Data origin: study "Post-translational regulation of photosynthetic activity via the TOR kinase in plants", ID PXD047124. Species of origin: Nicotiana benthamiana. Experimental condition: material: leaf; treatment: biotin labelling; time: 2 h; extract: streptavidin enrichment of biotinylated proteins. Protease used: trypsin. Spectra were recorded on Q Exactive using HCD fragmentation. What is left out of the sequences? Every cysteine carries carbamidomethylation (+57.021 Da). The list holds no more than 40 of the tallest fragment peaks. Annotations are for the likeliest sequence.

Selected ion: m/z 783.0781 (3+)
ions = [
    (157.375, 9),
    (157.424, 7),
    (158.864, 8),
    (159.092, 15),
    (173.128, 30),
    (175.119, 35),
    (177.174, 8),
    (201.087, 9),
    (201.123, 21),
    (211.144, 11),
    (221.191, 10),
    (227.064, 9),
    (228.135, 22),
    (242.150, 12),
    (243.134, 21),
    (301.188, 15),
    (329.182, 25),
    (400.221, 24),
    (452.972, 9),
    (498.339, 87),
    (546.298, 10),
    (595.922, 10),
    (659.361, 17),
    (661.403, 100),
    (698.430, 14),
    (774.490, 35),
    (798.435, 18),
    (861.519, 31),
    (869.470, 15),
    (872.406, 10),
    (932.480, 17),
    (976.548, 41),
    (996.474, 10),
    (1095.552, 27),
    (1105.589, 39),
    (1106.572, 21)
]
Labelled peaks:
175.119: y1 +R
498.339: y4 +PLL
661.403: y5 +Y
774.490: y6 +L
861.519: y7 +S
976.548: y8 +D
1105.589: y9 +E
201.123: b2 +SI
329.182: b3 +Q
400.221: b4 +A
798.435: b8
869.470: b9 +A
173.128: a2
301.188: a3
211.144: int. PL
228.135: int. GVA
242.150: int. IQ
243.134: int. LE
Proposed peptide: SIQALEGVAMELEDSLYPLLR [99%]
Formula: C104H171N25O34S
Calculated monoisotopic mass: 2346.2141 Da
Bonds covered: 12 of 20
Measured neutral mass: 2346.212 Da